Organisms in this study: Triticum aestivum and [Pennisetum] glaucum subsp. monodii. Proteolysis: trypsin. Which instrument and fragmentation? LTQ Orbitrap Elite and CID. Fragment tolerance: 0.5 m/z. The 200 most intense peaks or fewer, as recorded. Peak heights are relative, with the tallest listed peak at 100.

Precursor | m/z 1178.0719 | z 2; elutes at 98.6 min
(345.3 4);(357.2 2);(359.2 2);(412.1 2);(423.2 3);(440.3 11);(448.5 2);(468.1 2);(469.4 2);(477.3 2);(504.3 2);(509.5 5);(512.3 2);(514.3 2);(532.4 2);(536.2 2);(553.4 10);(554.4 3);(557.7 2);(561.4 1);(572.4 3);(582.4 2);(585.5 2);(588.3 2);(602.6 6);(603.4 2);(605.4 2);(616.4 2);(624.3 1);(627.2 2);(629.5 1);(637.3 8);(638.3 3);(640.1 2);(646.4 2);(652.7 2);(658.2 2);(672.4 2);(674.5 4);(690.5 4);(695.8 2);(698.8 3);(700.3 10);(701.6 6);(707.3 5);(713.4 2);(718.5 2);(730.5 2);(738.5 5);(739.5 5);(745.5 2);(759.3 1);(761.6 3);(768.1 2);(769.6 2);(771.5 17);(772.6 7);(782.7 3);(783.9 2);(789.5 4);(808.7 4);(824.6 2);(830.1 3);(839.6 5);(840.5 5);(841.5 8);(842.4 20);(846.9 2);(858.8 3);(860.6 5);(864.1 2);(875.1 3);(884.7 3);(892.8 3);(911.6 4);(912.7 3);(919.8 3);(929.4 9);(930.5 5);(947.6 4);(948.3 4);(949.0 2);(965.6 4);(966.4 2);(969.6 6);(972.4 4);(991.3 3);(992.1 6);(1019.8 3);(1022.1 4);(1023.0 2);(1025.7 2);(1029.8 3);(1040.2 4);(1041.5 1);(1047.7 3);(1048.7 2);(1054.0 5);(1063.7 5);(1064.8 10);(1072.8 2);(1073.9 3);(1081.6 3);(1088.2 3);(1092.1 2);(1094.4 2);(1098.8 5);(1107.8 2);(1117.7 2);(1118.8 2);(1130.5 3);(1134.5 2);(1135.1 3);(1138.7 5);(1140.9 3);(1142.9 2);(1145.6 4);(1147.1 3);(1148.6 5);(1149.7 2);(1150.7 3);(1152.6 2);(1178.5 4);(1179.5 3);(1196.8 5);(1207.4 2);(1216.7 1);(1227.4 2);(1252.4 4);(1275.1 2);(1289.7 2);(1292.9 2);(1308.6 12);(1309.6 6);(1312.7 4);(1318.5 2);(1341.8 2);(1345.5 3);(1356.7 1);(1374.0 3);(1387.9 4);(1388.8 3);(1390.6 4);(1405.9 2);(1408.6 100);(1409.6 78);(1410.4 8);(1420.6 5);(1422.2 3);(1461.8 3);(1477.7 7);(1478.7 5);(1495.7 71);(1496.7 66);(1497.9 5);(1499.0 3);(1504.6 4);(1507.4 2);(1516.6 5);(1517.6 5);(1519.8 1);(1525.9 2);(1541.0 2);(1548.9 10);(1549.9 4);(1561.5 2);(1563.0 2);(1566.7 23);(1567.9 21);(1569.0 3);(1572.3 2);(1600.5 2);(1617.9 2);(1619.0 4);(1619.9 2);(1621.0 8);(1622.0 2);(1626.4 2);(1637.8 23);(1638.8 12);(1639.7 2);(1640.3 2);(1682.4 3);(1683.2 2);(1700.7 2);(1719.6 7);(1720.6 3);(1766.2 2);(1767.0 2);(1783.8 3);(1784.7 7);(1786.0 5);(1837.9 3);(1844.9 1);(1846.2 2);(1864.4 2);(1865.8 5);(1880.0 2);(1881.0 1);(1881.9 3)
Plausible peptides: {"SVAAELFAASPDDLETTYEAVR": "99%"}
PTMs: none
Error: +0.6 ppm
Explained intensity: 52%
Order not fixed by the main ion series: S1-L6, P11-D13, L14-E15, A20-R22
Peak labels:
- y12, 1408.6
- y12 13C, 1409.6
- y13, 1495.7
- y13 13C, 1496.7
- y14, 1566.7
- y15, 1637.8
- y14 13C, 1567.9
- b9-H2O, 842.4
- b8-H2O, 771.5
- y15 13C, 1638.8
- b5-H2O, 440.3
- b7-H2O, 700.3
- b6-H2O, 553.4
- b10-H2O, 929.4
- y5, 637.3
- y13-H2O, 1477.7
- b8-H2O 13C, 772.6
- y16, 1784.7
- b10-H2O 13C, 930.5
- b15, 1516.6
- b15 13C, 1517.6
- y6, 738.5
- y12-H2O, 1390.6
- y3, 345.3
- b8, 789.5
- y9, 1081.6
- b18, 1881.9
- b6-H2O 13C, 554.4
- y5 13C, 638.3
- b17-H2O, 1700.7